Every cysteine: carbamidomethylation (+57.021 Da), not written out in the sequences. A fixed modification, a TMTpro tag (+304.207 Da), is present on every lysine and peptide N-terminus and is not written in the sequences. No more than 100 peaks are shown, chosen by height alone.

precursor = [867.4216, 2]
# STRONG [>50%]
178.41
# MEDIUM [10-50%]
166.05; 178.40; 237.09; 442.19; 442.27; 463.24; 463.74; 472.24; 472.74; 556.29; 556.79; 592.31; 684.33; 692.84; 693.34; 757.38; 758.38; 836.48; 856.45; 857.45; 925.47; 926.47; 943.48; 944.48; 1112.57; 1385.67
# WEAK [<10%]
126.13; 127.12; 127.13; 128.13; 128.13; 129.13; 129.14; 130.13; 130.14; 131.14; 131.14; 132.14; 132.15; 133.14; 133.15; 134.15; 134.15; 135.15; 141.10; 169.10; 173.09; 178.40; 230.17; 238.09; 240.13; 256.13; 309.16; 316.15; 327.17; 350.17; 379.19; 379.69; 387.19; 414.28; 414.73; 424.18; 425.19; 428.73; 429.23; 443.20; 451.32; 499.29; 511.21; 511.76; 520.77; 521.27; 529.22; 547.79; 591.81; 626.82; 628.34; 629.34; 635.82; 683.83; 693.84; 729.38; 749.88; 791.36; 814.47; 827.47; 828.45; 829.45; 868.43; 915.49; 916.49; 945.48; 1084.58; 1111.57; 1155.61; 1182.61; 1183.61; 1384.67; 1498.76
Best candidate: HGEEVSPAASDLAM[Oxidation] - 99%
PTMs: oxidation on M14
Calculated mass: 1732.8263 Da
Precursor error: +1.4 ppm
Cleavages seen: 12 of 13
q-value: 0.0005
Protein match: Protein MTSS 2 (MTSS2, Q765P7)
Taxon: Homo sapiens
Order taken from the database: S10-D11
Peak annotations: y1+ = 166.05; y2+ = 237.09; y3+ = 350.17; y8+ = 791.36; b1+ = 442.27; b2+ = 499.29; b3+ = 628.34; b4+ = 757.38; b5+ = 856.45; b6+ = 943.48; b7++ = 520.77; b8+ = 1111.57; b8++ = 556.29; b9+ = 1182.61; b9++ = 591.81; b11+ = 1384.67; b11++ = 692.84; y2-CH4SO+ = 173.09; b6-H2O+ = 925.47; b7-H2O++ = 511.76; b11-H2O++ = 683.83; a1+ = 414.28; a4+ = 729.38; a5+ = 828.45; a6+ = 915.49; int(PAA) = 240.13; int(SPA) = 256.13; int(EVS) = 316.15; int(SPAA) = 327.17; int(ASDL) = 387.19; int(PAASD) = 442.19; tag reporter = 126.13; tag reporter = 127.12; tag reporter = 127.13; tag reporter = 128.13; tag reporter = 128.13; tag reporter = 129.13; tag reporter = 129.14; tag reporter = 130.13; tag reporter = 130.14; tag reporter = 131.14; tag reporter = 131.14; tag reporter = 132.14; tag reporter = 132.15; tag reporter = 133.14; tag reporter = 133.15; tag reporter = 134.15; tag reporter = 134.15; tag reporter = 135.15; y2+ isotope = 238.09; int(PAASD) isotope = 443.20; b7++ isotope = 521.27; b3+ isotope = 629.34; b4+ isotope = 758.38; a5+ isotope = 829.45; b5+ isotope = 857.45; b6-H2O+ isotope = 926.47; b6+ isotope = 944.48; b6+ 2nd isotope = 945.48

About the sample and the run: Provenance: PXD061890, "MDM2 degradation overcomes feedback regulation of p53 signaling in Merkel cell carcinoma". Organism: Homo sapiens. Digestion: trypsin. The mass spectrometer used was Orbitrap Fusion Lumos, with HCD as the fragmentation method.